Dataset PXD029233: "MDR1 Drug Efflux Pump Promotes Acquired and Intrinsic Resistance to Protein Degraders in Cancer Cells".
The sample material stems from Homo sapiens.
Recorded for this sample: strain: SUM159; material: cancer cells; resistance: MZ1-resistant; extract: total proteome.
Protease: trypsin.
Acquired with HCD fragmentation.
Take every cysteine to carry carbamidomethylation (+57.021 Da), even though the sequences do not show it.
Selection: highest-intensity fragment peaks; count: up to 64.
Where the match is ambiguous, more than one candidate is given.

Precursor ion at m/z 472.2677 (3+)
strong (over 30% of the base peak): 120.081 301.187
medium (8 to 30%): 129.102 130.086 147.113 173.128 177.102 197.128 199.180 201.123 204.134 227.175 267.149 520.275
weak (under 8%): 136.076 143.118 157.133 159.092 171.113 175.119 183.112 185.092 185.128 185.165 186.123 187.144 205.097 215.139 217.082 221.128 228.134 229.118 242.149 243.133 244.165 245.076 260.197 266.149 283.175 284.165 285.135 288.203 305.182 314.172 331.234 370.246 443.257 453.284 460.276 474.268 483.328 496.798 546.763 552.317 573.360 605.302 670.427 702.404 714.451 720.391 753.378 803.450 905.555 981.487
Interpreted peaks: 147.113 y1; 260.197 y2; 187.144 y3^2; 244.165 y4^2; 905.555 y8; 453.284 y8^2; 496.798 y9^2; 129.102 y1-18; 130.086 y1-17; 552.317 y10-17^2; 267.149 a2; 120.081 imm F
Candidates, best first: {"FFQSPAHINLLK": 0.99}
Mods: none
Molecular formula: C68H103N17O16
Precursor error: +3.1 ppm
Explained intensity: 32%
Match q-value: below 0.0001
Protein match: Ectopic P granules protein 5 homolog (EPG5, Q9HCE0)
Location: 1339-1350
Species: Homo sapiens
Order not fixed by the main ion series: F1-Q3, P5-I8